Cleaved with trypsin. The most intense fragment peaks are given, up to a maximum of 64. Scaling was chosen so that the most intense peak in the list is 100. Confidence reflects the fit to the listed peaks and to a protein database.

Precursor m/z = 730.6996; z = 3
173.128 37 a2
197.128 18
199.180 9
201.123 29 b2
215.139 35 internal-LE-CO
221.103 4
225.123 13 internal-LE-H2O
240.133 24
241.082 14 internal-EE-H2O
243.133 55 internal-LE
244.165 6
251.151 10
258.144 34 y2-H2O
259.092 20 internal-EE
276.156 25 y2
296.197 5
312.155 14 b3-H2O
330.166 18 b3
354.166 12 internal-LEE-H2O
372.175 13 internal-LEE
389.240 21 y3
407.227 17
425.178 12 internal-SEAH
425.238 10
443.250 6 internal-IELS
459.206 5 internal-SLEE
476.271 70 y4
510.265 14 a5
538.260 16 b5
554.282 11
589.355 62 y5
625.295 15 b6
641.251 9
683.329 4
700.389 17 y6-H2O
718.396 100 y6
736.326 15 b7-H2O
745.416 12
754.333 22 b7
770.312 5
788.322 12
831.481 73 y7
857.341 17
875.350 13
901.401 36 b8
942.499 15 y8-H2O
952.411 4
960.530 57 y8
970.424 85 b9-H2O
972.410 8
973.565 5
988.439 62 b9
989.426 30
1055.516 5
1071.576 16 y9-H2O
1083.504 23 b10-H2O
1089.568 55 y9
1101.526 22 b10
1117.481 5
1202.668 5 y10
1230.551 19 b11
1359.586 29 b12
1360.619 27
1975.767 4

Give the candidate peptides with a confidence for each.
ISEAHSEFSLEEIELSLEK
Certainty: 99%

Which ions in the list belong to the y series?
y2, y3, y4, y5, y6, y7, y8, y9 and y10.